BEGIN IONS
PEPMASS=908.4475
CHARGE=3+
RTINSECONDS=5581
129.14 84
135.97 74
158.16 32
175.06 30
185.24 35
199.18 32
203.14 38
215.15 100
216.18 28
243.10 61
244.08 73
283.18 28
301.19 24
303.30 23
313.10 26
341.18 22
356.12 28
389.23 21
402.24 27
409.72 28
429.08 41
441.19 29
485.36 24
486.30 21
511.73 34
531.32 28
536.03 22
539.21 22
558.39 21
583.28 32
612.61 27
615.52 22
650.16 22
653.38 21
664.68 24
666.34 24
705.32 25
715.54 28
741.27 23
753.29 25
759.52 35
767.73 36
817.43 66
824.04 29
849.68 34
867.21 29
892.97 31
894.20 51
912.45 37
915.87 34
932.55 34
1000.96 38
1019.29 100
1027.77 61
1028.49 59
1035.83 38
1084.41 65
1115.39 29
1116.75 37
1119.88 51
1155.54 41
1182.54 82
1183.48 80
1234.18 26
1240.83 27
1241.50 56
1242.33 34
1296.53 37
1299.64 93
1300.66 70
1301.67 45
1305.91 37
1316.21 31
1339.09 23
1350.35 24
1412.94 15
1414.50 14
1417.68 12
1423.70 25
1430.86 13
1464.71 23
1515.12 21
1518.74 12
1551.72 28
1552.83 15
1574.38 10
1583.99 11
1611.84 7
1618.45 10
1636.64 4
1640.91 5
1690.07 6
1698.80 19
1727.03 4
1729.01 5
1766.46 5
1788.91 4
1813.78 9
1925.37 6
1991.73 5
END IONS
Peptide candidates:
* LEGDAALNQLFQQIYSDGNDEVKR	very strong
Elemental formula: C117H183N33O42; Calculated mass: 2722.3198 Da; Error: +0.3 ppm; Share of listed intensity explained: 32%; Cleavages seen: 16 of 23; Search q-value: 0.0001; Order not shown by the fragments: G3-A5, N8-Q9, Q13-I14, Y15-S16, G18-D20
Interpreted peaks: 135.97: imm. Y; 175.06: y1; 215.15: a2; 243.10: b2; 283.18: b3-17; 303.30: y2; 402.24: y3; 531.32: y4; 539.21: b6-18; 817.43: y7; 849.68: y14^2; 912.45: b9; 932.55: y8; 1027.77: y17^2; 1084.41: y18^2; 1119.88: y19^2; 1155.54: y20^2 or b11-17; 1182.54: y10; 1241.50: y22^2; 1305.91: y23^2; 1423.70: y12; 1551.72: y13; 1552.83: y13 iso1; 1698.80: y14

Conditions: Sample species: Xenopus laevis. The sample: material: egg extract; extract: biotinylated H3.3 N-terminal tail peptide pull-down, streptavidin beads. Digest: trypsin. Instrument: Orbitrap Fusion; fragmentation: HCD. The fragment scans are low resolution (about ±0.5 m/z).